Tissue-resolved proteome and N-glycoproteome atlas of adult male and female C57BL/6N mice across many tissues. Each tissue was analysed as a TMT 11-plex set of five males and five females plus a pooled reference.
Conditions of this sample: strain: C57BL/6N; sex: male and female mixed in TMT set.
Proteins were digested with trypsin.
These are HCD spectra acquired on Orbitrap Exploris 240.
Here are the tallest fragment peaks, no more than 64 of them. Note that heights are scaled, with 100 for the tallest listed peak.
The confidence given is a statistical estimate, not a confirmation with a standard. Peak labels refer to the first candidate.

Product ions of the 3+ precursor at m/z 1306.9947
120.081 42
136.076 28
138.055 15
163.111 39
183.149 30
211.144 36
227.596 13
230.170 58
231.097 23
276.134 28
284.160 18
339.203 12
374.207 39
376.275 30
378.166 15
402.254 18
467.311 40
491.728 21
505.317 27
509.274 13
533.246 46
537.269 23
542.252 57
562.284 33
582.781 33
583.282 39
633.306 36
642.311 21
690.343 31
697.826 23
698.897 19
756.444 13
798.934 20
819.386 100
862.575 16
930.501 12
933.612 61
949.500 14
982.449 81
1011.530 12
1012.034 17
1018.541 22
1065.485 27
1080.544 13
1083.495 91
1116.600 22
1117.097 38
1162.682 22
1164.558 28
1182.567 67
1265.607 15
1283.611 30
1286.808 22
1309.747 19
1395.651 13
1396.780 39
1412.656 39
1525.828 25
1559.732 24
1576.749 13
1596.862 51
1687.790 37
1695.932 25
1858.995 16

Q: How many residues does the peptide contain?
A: Number of residues: 27.

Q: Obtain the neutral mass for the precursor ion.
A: The calculation (m/z − 1.00728) × 3 returns 3917.962 Da.

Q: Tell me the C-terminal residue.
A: Lysine [K].

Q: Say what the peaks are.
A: 120.081 [F immonium] | 136.076 [Y immonium] | 183.149 [int PL-CO] | 211.144 [int PL] | 230.170 [intact tag] | 231.097 [int TE] | 276.134 [int FQ] | 339.203 [int QPL] | 374.207 [int PLY] | 376.275 [y1] | 378.166 [int TEF] | 402.254 [b2] | 467.311 [y4^2] | 505.317 [y2] | 537.269 [int PLYY] | 562.284 [b3] | 690.343 [b4] | 698.897 [y8^2] | 798.934 [y10^2] | 819.386 [b5] | 862.575 [y3] | 933.612 [y4] | 982.449 [b6] | 1011.530 [y13^2] | 1012.034 [y13^2+i] | 1065.485 [b7-H2O] | 1083.495 [b7] | 1116.600 [y15^2] | 1117.097 [y15^2+i] | 1162.682 [y6] | 1164.558 [b8-H2O] | 1182.567 [b8] | 1265.607 [b9-H2O] | 1283.611 [b9] | 1309.747 [y7] | 1396.780 [y8] | 1412.656 [b10] | 1525.828 [y9] | 1559.732 [b11] | 1596.862 [y10] | 1687.790 [b12] | 1695.932 [y11] | 1858.995 [y12]

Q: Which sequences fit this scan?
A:
  [TMT6plex]-TAC[Carbamidomethyl]QEYTVTEFQPLYYVAESFNDAK[TMT6plex]EK[TMT6plex] 99%

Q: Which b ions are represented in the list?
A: b2, b3, b4, b5, b6, b7, b8, b9, b10, b11 and b12.